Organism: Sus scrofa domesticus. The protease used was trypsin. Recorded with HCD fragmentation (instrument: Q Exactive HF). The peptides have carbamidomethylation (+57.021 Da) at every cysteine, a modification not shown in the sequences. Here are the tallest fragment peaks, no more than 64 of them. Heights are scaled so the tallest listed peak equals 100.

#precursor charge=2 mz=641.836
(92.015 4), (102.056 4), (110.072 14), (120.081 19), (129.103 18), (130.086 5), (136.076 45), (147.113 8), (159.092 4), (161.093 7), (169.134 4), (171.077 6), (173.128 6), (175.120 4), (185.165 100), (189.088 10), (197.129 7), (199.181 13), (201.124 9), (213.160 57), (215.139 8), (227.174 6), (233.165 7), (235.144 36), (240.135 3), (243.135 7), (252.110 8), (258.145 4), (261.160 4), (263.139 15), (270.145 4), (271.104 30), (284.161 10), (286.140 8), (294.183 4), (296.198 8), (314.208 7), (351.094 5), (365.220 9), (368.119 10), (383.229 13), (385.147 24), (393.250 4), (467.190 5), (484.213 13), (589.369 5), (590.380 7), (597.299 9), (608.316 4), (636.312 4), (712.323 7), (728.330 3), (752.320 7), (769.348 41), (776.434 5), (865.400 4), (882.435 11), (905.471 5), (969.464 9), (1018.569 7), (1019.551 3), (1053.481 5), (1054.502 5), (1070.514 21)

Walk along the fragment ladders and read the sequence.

The neutral mass calculated from the precursor m/z 641.836 and charge 2+ is 1281.657 Da.

y ions read from the C-terminal end; the starting point is water plus a proton (19.018):
y2 271.104: +252.086 = a gap consistent with D + H
y3 385.147: +114.043 = N
y4 484.213: +99.066 = V
y5 597.299: +113.086 = L/I
y6 712.323: +115.024 = D
y7 769.348: +57.025 = G
y8 882.435: +113.087 = L/I
y9 969.464: +87.029 = S
y10 1070.514: +101.050 = T
Last y -> MH+ (whole peptide): 212.15 = a gap consistent with L/I + V

Take a proton (1.007) as the start and read the b series from the N-terminus:
b2 213.160: +212.153 = a gap consistent with L/I + V
b3 314.208: +101.048 = T

Together the steps give [212.153]TSLGDLVN[252.086], with each open stretch written as its mass. Leu and Ile weigh the same, so both are written L.

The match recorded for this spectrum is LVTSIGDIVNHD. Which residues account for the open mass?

The gap of 212.153 is LV, calculated 212.152.
The gap of 252.086 is HD, calculated 252.086.
Peptide mass: 1281.656 Da (calculated).

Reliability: 0.99
Assignments:
- 185.165: a2
- 213.160: b2
- 769.348: y7
- 271.104: y2
- 385.147: y3
- 1070.514: y10
- 110.072: imm(H)
- 383.229: b4-18
- 484.213: y4
- 882.435: y8
- 368.119: y3-17
- 189.088: TS internal
- 969.464: y9
- 597.299: y5
- 201.124: VT internal
- 252.110: NH internal
- 296.198: b3-18
- 286.140: IGD internal
- 752.320: y7-17
- 314.208: b3
- 712.323: y6
- 161.093: TS-28 internal
- 173.128: VT-28 internal
- 171.077: TS-18 internal
- 467.190: y4-17
- 1053.481: y10-17
- 258.145: SIG internal
- 865.400: y8-17
- 240.135: SIG-18 internal